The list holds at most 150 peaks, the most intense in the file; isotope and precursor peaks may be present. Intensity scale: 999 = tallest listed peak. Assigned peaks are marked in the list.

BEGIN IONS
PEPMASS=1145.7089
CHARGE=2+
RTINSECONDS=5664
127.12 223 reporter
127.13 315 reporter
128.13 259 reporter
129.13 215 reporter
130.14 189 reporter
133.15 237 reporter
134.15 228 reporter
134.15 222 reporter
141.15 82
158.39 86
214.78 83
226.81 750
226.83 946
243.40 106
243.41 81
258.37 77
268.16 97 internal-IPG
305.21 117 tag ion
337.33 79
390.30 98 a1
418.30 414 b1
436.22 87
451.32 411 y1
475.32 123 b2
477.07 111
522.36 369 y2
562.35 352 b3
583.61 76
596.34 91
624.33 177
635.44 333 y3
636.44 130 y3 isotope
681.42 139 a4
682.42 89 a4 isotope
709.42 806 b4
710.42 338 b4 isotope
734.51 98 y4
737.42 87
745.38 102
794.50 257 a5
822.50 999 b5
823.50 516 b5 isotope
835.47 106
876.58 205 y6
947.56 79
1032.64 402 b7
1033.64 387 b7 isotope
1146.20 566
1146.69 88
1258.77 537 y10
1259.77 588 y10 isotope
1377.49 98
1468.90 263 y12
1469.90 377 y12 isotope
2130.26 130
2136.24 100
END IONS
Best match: (tmtpro)-IGSFIPIPGIDAAVLAK(tmtpro) - very high
Modified residues: a TMTpro tag on the N-terminus and a TMTpro tag on K17
Formula: C96[13C]14H182N20[15N]4O27
Calculated mass: 2289.3957 Da

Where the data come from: Protein cleavage by trypsin. The instrument used was Orbitrap Fusion Lumos.